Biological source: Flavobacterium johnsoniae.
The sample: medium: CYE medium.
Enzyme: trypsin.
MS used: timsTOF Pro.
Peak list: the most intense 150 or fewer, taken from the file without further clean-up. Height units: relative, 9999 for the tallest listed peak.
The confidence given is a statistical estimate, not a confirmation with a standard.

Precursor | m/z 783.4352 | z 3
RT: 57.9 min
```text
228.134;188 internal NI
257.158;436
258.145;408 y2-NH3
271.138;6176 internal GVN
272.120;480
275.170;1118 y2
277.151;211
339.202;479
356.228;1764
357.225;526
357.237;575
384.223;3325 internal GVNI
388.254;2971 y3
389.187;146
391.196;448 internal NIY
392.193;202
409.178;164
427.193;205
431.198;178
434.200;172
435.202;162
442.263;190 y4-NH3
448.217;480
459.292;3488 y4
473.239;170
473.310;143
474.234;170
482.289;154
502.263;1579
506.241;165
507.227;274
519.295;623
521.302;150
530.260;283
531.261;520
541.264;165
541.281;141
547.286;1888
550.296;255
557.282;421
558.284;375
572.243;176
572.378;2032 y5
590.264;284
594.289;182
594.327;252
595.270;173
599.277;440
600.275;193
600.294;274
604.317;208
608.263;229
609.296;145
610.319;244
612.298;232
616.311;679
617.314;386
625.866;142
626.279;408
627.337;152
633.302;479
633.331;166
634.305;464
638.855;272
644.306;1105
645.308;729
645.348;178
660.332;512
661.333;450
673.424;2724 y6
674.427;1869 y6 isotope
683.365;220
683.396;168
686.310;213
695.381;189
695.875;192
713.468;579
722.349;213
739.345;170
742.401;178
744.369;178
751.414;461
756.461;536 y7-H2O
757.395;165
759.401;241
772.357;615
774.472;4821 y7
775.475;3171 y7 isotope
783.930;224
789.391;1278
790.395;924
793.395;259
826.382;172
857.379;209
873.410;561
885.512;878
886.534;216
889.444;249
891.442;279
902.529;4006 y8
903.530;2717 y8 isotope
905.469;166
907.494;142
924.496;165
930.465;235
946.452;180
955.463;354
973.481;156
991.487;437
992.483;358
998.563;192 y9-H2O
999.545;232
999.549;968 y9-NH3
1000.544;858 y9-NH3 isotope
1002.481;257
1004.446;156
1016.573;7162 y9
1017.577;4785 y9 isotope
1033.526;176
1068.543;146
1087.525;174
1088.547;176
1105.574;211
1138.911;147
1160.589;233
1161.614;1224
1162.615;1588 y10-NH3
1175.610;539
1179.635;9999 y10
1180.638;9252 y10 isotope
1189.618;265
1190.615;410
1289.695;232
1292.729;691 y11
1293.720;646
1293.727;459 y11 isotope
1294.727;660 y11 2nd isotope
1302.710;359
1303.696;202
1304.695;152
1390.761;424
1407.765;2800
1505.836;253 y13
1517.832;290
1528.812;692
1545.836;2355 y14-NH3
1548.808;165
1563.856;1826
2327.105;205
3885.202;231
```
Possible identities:
  VVTLSGTKGVNIYNQTTLALQK | 0.90
Mods: none
Elemental formula: C104H178N28O33
From protein: Uncharacterized conserved protein (SAMN05444388_11022, A0A1M5SJA8)
Protein positions: 248-269
Observed mass: 2347.284 Da
Stretches of unproven order: V1-G9, V10-N11, Q21-K22